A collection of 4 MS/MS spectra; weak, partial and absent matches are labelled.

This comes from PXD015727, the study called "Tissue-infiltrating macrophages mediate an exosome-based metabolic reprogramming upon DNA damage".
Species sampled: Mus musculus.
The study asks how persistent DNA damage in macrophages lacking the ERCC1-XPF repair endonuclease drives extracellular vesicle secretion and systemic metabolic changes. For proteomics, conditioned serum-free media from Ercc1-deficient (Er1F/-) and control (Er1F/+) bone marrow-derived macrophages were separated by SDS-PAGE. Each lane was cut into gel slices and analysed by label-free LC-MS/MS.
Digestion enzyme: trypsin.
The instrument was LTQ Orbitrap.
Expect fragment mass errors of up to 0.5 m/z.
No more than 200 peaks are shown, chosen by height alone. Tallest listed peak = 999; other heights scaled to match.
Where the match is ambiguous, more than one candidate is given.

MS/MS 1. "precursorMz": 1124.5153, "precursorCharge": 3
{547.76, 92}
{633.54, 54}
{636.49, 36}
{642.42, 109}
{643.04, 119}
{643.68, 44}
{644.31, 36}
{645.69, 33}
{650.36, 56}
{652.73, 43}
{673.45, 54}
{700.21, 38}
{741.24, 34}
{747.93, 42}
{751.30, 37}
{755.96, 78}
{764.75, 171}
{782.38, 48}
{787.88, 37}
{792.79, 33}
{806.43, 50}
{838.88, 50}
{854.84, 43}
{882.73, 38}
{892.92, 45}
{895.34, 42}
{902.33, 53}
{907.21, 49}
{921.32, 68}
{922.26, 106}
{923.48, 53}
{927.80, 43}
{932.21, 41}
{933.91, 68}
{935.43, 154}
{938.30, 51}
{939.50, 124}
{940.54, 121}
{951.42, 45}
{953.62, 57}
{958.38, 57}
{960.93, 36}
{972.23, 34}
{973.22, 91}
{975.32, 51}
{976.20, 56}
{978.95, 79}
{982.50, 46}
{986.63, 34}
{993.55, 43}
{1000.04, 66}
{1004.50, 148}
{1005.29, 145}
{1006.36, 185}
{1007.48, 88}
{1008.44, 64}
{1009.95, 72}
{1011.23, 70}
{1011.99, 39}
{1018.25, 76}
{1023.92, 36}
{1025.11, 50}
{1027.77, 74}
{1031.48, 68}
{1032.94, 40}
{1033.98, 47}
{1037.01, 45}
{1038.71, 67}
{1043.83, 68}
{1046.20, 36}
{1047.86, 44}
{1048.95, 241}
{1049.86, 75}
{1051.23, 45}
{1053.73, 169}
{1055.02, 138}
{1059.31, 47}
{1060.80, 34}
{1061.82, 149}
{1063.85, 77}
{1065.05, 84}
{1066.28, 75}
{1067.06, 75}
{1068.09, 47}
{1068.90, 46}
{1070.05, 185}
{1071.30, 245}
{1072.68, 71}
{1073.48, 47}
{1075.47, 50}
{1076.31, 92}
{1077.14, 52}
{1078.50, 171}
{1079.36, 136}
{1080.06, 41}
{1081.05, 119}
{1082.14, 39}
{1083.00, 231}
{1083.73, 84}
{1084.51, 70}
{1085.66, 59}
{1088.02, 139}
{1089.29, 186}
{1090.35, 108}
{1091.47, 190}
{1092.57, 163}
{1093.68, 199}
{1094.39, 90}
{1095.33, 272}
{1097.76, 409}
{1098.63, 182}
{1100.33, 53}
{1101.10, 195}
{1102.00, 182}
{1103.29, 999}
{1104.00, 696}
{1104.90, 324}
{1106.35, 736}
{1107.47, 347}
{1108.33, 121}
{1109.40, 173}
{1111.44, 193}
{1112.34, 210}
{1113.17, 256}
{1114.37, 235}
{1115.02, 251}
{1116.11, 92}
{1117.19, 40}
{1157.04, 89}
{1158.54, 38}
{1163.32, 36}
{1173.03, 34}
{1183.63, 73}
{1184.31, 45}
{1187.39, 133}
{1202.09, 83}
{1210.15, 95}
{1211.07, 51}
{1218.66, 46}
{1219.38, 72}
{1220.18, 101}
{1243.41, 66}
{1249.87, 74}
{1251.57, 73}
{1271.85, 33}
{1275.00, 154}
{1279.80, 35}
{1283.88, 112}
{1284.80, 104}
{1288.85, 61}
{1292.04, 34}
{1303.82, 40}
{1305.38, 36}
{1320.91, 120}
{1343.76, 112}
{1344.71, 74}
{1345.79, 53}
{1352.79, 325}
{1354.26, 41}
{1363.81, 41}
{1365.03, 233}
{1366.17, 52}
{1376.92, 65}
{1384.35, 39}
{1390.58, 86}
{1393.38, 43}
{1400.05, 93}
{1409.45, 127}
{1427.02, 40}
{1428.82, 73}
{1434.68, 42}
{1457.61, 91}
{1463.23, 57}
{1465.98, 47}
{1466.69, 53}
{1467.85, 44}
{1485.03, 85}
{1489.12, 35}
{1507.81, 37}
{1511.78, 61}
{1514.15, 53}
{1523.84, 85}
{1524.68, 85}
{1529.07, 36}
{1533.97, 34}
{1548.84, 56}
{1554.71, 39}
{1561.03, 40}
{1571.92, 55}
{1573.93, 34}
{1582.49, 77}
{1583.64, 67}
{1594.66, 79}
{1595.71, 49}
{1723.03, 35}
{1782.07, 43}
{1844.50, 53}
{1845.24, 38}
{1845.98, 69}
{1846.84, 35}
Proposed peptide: (ac)-ADVLDLHEAGGEDFAM(ox)DEDGDESIHKLKEK, probability 0.90
Mods: acetylation on the N-terminus and oxidation on M16; Theoretical neutral mass: 3370.5147 Da; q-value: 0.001
Peak annotations:
- 782.38: y6
- 982.50: y8
- 1111.44: y9
- 642.42: y11²⁺
- 1004.50: y17²⁺
- 1061.82: y18²⁺
- 939.50: y25³⁺
- 806.43: b7
- 935.43: b8
- 1006.36: b9
- 1485.03: b27²⁺
- 1283.88: y23²⁺ or y11
- 1007.48: b9 iso1

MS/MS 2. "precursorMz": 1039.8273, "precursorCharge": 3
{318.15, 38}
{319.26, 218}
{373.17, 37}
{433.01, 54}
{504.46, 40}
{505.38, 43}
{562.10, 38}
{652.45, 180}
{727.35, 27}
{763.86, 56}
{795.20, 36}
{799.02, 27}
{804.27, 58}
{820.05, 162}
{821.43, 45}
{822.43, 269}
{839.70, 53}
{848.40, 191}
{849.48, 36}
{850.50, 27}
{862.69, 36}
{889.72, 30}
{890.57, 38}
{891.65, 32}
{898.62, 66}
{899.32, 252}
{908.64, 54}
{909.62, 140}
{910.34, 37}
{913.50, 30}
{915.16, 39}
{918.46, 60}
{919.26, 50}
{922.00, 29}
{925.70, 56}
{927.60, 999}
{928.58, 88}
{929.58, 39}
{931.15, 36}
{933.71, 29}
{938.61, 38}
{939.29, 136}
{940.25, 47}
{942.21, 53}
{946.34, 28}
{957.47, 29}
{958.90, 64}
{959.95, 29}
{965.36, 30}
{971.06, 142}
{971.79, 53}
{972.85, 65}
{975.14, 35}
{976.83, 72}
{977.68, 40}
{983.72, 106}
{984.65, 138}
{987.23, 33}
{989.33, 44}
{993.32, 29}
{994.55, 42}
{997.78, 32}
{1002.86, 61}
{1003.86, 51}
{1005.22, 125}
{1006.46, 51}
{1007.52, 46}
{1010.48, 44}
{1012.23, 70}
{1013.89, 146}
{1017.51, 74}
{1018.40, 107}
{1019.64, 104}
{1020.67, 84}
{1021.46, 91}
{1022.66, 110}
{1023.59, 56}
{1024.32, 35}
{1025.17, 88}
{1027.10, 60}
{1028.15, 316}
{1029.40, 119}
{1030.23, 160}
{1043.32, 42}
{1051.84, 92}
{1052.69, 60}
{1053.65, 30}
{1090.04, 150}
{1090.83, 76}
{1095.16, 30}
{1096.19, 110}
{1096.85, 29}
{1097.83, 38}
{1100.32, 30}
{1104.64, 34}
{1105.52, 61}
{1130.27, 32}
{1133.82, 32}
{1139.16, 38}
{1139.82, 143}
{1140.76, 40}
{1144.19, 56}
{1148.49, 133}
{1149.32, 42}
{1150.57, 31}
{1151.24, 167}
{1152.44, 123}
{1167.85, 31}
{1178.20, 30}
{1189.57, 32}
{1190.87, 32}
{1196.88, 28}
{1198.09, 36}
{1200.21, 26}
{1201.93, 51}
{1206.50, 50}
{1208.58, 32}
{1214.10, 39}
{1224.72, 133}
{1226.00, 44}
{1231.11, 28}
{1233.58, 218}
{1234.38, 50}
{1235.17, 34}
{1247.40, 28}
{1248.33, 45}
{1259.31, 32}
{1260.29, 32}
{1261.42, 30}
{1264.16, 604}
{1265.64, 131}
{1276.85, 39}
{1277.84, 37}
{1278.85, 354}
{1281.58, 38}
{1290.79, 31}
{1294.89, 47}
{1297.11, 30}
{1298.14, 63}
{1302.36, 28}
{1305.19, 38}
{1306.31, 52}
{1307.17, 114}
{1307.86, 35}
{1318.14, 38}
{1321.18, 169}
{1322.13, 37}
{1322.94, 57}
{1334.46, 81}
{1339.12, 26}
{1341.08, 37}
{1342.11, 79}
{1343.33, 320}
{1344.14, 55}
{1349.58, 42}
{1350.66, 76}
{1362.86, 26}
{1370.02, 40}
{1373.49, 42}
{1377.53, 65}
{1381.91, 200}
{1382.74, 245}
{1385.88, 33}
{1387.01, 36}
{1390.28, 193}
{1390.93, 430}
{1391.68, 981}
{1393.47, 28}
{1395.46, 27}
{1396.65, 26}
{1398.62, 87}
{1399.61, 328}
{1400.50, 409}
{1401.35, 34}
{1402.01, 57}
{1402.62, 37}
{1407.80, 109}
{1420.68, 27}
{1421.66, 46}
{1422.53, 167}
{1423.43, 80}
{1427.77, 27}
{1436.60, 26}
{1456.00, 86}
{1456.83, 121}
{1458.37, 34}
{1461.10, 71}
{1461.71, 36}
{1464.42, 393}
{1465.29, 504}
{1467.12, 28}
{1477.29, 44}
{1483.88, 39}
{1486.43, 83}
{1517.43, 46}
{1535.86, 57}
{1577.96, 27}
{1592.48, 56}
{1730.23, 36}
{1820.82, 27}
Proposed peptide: (ac)-M(ox)DEEYDVIVLGTGLTEC(cam)ILSGIM(ox)SVNGK, probability 0.90
Mods: acetylation on the N-terminus, oxidation on M1, carbamidomethylation on C17 and oxidation on M23; Theoretical neutral mass: 3116.4604 Da; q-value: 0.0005
Peak annotations:
- 318.15: y3
- 821.43: y8
- 1021.46: y10
- 1090.04: y21²⁺
- 1464.42: y27²⁺
- 1265.64: b10
- 1400.50: b25²⁺
- 1486.43: b27²⁺
- 1391.68: b25-H2O²⁺
- 983.72: y19²⁺ or b17-H2O²⁺

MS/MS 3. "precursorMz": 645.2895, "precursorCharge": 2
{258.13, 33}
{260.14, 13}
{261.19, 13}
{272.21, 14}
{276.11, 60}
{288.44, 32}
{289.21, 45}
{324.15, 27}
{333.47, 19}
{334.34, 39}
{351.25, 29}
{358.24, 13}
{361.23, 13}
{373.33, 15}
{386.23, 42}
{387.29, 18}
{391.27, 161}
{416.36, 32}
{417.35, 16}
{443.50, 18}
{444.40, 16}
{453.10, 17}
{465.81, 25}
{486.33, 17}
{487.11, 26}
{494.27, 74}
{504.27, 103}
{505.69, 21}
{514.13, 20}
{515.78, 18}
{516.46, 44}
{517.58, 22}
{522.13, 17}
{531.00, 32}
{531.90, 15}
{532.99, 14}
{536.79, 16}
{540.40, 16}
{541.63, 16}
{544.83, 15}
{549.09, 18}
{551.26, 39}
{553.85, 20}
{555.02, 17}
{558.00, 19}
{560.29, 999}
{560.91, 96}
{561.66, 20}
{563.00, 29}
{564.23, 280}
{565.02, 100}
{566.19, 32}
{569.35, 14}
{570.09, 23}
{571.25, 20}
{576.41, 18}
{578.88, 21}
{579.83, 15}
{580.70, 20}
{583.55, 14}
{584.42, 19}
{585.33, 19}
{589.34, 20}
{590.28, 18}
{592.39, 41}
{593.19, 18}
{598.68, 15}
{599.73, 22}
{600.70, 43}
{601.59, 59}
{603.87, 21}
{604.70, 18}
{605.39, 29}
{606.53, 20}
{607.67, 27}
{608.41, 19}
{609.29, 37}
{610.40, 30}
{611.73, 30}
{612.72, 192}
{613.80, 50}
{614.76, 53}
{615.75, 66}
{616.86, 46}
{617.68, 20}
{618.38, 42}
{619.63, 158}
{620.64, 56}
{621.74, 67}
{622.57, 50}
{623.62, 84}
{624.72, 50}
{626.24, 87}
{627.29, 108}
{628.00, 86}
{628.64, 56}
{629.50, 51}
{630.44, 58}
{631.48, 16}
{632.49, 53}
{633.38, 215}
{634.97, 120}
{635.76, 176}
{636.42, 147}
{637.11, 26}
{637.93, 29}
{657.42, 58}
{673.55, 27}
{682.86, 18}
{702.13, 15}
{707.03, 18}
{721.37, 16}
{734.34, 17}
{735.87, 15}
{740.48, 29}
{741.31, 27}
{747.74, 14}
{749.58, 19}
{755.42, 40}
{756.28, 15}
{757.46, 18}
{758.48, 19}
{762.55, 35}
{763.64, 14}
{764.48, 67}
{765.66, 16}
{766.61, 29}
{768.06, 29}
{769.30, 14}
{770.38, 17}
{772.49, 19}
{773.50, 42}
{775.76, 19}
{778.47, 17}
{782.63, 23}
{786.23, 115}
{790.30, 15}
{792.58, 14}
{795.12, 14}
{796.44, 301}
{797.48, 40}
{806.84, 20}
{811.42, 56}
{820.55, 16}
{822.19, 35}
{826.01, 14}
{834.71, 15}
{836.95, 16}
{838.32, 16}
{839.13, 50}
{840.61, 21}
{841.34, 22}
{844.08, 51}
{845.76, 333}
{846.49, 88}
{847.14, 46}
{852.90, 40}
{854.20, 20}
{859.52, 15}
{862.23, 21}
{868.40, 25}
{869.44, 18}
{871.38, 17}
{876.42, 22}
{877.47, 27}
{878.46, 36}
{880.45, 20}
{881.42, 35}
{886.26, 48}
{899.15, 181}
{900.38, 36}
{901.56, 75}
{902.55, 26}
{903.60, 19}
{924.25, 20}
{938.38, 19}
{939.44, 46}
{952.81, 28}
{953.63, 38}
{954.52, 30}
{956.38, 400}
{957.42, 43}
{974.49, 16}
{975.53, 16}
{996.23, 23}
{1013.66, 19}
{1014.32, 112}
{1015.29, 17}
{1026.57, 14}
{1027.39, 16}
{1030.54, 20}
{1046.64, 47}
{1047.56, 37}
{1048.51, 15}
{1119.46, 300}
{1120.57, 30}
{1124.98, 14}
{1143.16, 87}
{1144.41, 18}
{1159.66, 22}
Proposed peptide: EMQYDFSLEK, probability 0.80; or EMQDYFSLEK, probability 0.05
The peaks leave doubt about the order of one residue pair.
Peak annotations (best match):
- 276.11: y2
- 1014.32: b8
- 1143.16: b9
- 786.23: a6
- 636.42: precursor-H2O²⁺
- 1015.29: b8 iso1

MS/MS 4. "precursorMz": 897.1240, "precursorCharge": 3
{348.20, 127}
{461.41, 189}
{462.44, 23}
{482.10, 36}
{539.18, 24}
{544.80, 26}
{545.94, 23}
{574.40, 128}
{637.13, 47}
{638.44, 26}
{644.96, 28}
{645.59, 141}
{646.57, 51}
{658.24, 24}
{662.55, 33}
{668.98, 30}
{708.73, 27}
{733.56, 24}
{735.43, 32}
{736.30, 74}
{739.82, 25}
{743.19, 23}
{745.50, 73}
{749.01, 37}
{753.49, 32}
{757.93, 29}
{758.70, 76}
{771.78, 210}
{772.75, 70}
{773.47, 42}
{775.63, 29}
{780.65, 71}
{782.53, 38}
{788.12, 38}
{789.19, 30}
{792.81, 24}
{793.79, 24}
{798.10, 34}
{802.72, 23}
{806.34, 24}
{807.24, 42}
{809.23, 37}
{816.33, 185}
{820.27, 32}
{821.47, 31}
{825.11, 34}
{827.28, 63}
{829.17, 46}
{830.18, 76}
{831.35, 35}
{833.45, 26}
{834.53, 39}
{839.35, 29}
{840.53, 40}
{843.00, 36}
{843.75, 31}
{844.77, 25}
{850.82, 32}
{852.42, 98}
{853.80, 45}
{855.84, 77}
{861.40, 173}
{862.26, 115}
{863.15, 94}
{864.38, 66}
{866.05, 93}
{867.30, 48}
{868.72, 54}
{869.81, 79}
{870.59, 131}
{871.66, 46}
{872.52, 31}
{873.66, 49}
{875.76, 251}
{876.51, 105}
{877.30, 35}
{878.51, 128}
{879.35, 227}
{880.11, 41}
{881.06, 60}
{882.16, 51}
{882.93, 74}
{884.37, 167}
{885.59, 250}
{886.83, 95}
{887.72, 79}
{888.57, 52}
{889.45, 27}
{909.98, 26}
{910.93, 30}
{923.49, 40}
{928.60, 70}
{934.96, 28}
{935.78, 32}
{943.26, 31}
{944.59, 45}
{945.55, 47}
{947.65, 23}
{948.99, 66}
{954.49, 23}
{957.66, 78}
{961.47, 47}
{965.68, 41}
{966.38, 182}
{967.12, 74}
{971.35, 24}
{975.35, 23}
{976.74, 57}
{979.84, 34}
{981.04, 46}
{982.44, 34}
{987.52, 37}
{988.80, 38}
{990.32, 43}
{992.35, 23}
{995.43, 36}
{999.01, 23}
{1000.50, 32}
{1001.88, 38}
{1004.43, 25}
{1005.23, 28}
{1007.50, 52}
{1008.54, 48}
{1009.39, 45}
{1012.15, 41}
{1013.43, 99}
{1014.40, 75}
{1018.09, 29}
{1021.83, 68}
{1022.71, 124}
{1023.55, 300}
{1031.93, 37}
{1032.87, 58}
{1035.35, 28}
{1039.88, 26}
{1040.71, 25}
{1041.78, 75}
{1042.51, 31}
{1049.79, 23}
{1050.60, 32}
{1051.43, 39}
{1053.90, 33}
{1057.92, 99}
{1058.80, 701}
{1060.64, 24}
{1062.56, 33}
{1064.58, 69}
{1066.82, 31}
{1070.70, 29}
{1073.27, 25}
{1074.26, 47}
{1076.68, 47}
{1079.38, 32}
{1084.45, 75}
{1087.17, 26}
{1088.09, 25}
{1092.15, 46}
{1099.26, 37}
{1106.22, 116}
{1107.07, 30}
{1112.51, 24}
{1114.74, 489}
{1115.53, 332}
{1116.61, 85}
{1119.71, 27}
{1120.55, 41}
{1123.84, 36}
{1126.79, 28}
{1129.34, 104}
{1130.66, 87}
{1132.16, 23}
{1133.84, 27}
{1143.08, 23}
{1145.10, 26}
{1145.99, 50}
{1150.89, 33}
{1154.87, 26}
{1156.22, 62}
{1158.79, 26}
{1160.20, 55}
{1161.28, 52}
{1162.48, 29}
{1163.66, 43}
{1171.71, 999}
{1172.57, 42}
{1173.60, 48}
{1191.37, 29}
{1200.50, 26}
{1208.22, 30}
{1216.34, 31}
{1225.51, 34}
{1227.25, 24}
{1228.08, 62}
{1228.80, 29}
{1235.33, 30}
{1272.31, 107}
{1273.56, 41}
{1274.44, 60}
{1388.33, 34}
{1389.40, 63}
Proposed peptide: M(ox)AYYLQNLFLDTAANDAIALLNSK, probability 0.99
Mods: oxidation on M1; Theoretical neutral mass: 2688.3469 Da; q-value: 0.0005
Peak annotations:
- 348.20: y3
- 461.41: y4
- 574.40: y5
- 645.59: y6
- 944.59: y9
- 1013.43: b8
- 816.33: b14²⁺
- 966.38: b17²⁺
- 1114.74: b20²⁺
- 1171.71: b21²⁺
- 1106.22: b20-H2O²⁺
- 1058.80: y10 or b19²⁺
- 462.44: y4 iso1
- 646.57: y6 iso1
- 1014.40: b8 iso1